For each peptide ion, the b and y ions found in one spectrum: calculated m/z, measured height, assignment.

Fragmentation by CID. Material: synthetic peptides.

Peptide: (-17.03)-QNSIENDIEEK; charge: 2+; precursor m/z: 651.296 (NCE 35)
226.082 10 b2
276.155 130 y2
313.114 60 b3
405.198 350 y3
426.198 450 b4
495.243 30 y8²⁺
518.282 70 y4
538.759 150 y9²⁺
555.241 270 b5
595.780 10 y10²⁺
633.309 370 y5
669.284 60 b6
747.352 589 y6
784.311 130 b7
876.395 999 y7
897.395 330 b8
989.479 50 y8
1026.438 150 b9
1155.480 120 b10

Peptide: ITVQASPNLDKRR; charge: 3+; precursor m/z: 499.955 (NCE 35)
215.139 90 b2
230.161 30 y3²⁺
442.266 30 b4
449.764 40 y7²⁺
493.281 110 y8²⁺
528.799 300 y9²⁺
584.322 80 b11²⁺
592.828 549 y10²⁺
642.363 999 y11²⁺
692.886 290 y12²⁺

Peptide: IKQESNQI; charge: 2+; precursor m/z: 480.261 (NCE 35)
242.186 449 b2
260.160 163 y2
350.685 82 b6²⁺
370.245 163 b3
374.203 204 y3
414.714 999 b7²⁺
423.719 82 y7²⁺
461.235 428 y4
499.287 571 b4
586.320 224 b5
590.278 82 y5
700.362 347 b6
718.337 673 y6
828.421 632 b7
846.432 163 y7

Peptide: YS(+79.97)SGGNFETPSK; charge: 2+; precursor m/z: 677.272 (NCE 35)
234.145 50 y2
331.069 999 b2
411.703 20 y7²⁺
418.101 20 b3
432.245 879 y4
440.214 10 y8²⁺
475.122 30 b4
532.144 40 b5
561.288 360 y5
595.740 40 y11²⁺
646.187 160 b6
708.356 330 y6
793.255 30 b7
822.399 130 y7
879.421 110 y8
922.298 140 b8
936.442 260 y9
1023.346 430 b9
1120.398 609 b10
1190.473 60 y11
1207.430 30 b11

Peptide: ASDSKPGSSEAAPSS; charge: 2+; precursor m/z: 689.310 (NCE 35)
290.135 370 y3
361.135 140 b4
432.209 10 y5
489.230 120 b5
544.746 20 b12²⁺
552.762 40 y12²⁺
561.251 10 y6
586.283 20 b6
593.273 50 b13²⁺
610.276 40 y13²⁺
636.789 110 b14²⁺
643.305 20 b7
648.284 30 y7
653.792 20 y14²⁺
730.337 30 b8
817.369 20 b9
889.390 370 y10
946.411 40 b10
1017.448 140 b11
1088.485 999 b12
1104.517 20 y12